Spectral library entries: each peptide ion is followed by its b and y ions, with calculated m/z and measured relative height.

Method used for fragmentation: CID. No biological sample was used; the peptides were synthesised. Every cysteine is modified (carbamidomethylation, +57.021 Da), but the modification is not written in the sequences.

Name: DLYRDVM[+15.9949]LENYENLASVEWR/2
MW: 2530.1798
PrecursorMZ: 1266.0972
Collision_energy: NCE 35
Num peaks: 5
663.310 272 b5
974.505 272 y8
1151.540 182 b9
1208.584 999 y19++
1380.654 272 y11

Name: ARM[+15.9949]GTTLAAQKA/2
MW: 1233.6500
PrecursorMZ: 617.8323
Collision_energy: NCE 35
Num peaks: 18
218.150 105 y2
346.208 26 y3
409.713 79 b8++
417.246 105 y4
445.232 105 b9++
488.283 105 y5
509.261 53 b10++
533.250 26 b5
573.308 184 b11++
582.314 315 y11++
601.367 53 y6
634.298 53 b6
747.382 210 b7
818.419 421 b8
860.484 26 y9
889.456 526 b9
1007.519 53 y10
1017.515 999 b10

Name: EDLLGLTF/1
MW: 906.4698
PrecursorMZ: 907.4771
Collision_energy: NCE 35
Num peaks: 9
267.134 10 y2
358.161 40 b3
437.239 20 y4
471.245 50 b4
528.266 110 b5
550.324 80 y5
641.350 759 b6
663.408 90 y6
742.398 999 b7